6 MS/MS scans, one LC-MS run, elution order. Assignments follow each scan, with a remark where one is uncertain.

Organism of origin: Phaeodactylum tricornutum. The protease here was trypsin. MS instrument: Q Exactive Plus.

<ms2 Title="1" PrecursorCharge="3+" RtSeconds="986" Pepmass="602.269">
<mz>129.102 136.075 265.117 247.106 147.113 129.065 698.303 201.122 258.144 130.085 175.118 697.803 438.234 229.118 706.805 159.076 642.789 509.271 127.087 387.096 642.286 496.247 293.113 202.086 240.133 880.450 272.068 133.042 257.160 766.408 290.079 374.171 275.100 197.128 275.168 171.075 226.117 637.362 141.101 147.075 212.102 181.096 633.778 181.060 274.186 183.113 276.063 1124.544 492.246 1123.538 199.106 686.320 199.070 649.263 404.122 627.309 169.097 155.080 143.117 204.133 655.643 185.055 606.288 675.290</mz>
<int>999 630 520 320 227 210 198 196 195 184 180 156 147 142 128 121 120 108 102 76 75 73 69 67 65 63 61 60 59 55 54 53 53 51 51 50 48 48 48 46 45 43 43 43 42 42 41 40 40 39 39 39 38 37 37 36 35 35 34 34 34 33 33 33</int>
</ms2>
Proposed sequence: EYVEC[Carbamidomethyl]DQNEKAYQK selected as M+1 - secure
Theoretical neutral mass: 1802.7781 Da
Explained intensity: 71%
Backbone bonds with an ion: 11 of 13
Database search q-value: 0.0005
Ions assigned: 129.102: y1-H2O+, 130.085: y1-NH3+, 133.042: imm(C(cam)), 136.075: imm(Y), 147.113: y1+, 201.122: internal VE-CO, 229.118: internal VE, 257.160: y2-H2O+, 258.144: y2-NH3+, 265.117: a2+, 272.068: internal EC[Carbamidomethyl]-H2O, 275.100: b2-H2O+, 275.168: y2+, 276.063: internal C[Carbamidomethyl]D, 290.079: internal EC[Carbamidomethyl], 293.113: b2+, 374.171: b3-H2O+, 404.122: internal C[Carbamidomethyl]DQ, 438.234: y3+, 492.246: y4-NH3+, 496.247: y8-NH3++, 509.271: y4+, 633.778: y10-NH3++, 637.362: y5+, 642.286: y10++, 642.789: y10++ 13C, 697.803: y11-H2O++, 698.303: y11-H2O++ 13C, 706.805: y11++, 766.408: y6+, 880.450: y7+, 1123.538: y9+, 1124.544: y9+ 13C

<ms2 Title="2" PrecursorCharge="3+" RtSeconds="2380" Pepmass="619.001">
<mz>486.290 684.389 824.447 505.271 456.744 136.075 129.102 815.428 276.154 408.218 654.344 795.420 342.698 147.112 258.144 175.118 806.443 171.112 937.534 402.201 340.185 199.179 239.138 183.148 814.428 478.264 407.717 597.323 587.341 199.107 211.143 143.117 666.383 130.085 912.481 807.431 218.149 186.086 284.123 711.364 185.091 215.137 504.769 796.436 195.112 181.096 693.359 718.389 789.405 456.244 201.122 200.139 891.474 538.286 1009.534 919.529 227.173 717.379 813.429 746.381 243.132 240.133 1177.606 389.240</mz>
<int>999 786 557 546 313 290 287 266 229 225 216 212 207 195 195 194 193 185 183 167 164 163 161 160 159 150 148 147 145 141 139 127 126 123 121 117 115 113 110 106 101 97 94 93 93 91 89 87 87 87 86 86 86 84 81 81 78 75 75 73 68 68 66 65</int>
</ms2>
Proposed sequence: [Carbamidomethyl]-ILTMQDLGIEPTPIEK - uncertain / ILTMQD[Carbamidomethyl]LGIEPTPIEK - outside chance
The site of the modification is ambiguous.
Ions assigned under the best match: 129.102: y1-H2O+, 130.085: y1-NH3+, 143.117: a1+, 147.112: y1+, 171.112: b1+, 258.144: y2-H2O+, 276.154: y2+, 340.185: internal IEP, 342.698: y6++, 389.240: y3+, 486.290: y4+, 538.286: internal PTPIE, 587.341: y5+, 597.323: y11-H2O++, 666.383: y6-H2O+, 684.389: y6+, 795.420: y7-H2O+, 813.429: y7+

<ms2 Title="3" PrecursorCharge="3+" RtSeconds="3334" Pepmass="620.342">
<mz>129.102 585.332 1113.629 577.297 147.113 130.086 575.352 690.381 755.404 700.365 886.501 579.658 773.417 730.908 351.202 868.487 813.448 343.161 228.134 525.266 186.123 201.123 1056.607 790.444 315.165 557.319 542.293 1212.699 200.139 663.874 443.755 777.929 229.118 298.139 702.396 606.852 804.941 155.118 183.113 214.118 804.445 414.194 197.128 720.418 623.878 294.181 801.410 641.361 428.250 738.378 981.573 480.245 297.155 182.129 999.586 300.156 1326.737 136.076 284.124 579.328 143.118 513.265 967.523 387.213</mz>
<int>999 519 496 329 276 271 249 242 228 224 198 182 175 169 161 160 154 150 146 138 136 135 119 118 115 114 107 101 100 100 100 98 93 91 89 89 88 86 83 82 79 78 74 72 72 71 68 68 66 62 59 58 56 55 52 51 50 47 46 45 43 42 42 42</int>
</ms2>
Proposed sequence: unassigned

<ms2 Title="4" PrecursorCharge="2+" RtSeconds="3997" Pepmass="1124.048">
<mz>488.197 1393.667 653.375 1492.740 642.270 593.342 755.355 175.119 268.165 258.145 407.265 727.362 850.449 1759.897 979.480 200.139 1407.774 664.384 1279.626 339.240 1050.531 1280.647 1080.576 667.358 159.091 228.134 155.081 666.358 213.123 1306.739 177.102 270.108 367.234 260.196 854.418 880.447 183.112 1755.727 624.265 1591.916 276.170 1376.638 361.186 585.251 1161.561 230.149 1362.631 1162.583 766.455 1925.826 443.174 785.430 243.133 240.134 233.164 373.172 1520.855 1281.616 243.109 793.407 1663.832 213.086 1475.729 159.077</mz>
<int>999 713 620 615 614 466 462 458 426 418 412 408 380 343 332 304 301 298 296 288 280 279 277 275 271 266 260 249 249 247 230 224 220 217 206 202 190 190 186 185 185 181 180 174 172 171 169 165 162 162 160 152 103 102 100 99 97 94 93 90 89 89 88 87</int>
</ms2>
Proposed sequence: [Carbamidomethyl]-LSDDPGLVNTQAEGEAWFIK - favoured
Ions assigned: 155.081: internal PG, 159.091: imm(W), 213.086: internal DP, 230.149: a2+, 240.134: b2-H2O+, 258.145: b2+, 260.196: y2+, 268.165: internal PGL, 270.108: internal DPG, 367.234: internal PGLV, 373.172: b3+, 407.265: y3+, 488.197: b4+, 585.251: b5+, 593.342: y4+, 624.265: b6-H2O+, 642.270: b6+, 664.384: y5+, 727.362: a7+, 755.355: b7+, 850.449: y7+, 854.418: b8+, 880.447: y16++, 979.480: y8+, 1050.531: y9+, 1161.561: y10-NH3+, 1279.626: y11+, 1376.638: y12-NH3+, 1393.667: y12+, 1475.729: y13-NH3+, 1492.740: y13+, 1759.897: y16+

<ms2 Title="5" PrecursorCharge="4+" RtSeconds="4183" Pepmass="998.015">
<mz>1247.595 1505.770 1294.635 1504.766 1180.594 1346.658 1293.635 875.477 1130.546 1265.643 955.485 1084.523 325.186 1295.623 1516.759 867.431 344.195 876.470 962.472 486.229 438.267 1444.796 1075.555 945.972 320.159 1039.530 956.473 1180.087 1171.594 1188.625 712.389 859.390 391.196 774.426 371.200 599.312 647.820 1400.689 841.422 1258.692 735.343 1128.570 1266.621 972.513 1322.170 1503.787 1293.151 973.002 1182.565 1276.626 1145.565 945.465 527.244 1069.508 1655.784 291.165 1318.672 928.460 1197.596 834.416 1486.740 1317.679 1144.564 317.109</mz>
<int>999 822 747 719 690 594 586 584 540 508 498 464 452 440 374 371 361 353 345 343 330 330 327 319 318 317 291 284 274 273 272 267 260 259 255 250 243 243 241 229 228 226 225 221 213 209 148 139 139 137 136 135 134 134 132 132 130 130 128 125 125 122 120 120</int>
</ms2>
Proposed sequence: KIQWAFTPGDFKEGQPISGGDVIGIVYENELIDSHK selected as M+1 - probable
Theoretical neutral mass: 3987.0054 Da
Explained intensity: 42%
Backbone bonds with an ion: 16 of 35
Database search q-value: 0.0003
Ions assigned: 317.109: internal SGGD, 320.159: internal AFT, 371.200: y3+, 391.196: internal DFK, 486.229: y4+, 527.244: internal PISGGD, 599.312: y5+, 712.389: y6+, 774.426: b6+, 867.431: b15++, 875.477: b7+, 955.485: y8+, 972.513: b8+, 1084.523: y9+, 1130.546: b21++, 1144.564: b10+, 1145.565: b10+ 13C, 1171.594: b22-NH3++, 1180.087: b22++, 1180.594: b22++ 13C, 1247.595: y10+, 1276.626: y24-NH3++, 1346.658: y11+, 1516.759: y13+

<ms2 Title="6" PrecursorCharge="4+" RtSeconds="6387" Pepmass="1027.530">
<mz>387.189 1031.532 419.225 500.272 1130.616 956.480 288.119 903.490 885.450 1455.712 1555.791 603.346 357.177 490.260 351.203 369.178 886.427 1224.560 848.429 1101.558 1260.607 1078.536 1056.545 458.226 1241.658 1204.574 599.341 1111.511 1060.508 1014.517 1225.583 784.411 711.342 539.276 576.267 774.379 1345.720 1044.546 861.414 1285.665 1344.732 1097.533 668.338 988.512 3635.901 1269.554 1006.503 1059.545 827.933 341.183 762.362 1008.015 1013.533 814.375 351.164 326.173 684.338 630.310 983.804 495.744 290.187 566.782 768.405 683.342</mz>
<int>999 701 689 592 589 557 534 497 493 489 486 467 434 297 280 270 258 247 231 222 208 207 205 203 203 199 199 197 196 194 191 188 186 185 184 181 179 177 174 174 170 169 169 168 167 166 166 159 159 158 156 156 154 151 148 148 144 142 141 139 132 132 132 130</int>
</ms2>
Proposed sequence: DLQTSESAFVQVLENTPLPTSTANFATLVQNSVLASQGK selected as M+1 - uncertain
Ions assigned: 288.119: internal ESA, 357.177: b3+, 387.189: internal PTST, 419.225: y4+, 458.226: b4+, 490.260: y5+, 603.346: y6+, 903.490: y9+, 1013.533: y10-H2O+, 1014.517: y10-NH3+, 1130.616: y11+